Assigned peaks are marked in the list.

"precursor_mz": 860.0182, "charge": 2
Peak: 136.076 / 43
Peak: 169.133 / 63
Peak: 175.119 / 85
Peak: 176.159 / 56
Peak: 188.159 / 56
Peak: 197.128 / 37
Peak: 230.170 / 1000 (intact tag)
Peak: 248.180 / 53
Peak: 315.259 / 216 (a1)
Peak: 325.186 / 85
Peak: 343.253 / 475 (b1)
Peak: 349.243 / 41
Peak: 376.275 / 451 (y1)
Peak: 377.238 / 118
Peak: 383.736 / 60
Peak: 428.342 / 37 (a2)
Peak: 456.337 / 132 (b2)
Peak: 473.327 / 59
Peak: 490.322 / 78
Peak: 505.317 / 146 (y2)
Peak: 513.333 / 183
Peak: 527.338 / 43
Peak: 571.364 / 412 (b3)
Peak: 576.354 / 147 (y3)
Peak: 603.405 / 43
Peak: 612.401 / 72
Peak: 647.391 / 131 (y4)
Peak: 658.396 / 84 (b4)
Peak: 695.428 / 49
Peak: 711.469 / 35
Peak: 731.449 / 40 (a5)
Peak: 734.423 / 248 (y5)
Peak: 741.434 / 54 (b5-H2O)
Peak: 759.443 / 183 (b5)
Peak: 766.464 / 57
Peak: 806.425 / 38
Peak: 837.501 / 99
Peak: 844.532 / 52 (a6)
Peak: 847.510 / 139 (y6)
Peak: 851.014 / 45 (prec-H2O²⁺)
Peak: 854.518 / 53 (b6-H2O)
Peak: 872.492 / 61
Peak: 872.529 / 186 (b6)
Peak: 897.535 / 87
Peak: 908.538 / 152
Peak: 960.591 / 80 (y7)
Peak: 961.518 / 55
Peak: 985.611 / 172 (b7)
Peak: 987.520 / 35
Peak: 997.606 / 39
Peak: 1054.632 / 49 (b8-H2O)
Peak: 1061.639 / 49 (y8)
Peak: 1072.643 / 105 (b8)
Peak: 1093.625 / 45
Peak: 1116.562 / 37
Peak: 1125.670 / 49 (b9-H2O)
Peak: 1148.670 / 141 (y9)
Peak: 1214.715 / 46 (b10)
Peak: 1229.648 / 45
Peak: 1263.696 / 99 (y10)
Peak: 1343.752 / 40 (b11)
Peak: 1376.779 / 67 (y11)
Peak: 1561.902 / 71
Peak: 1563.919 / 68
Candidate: (tmt)-LIDSTLLSAAEK(tmt)
Confidence: firm, 99%
Monoisotopic mass: 1718.0231 Da; Explained intensity: 70%; Bonds covered: 11 of 11; Protein match: RE14195p (Dmel\CG6225, Q9VG44); Position in protein: 612-623; Measured neutral mass: 1718.022 Da

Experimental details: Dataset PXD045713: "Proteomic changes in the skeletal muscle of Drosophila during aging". Sampled organism(s): Drosophila melanogaster. Recorded for this sample: run type: fraction series; strain: w1118; material: thorax (skeletal muscle), male; mixed conditions: age 1 week and 8 weeks; fraction: 1. Enzyme used for proteolysis: trypsin. Data were collected with HCD fragmentation on Orbitrap Fusion.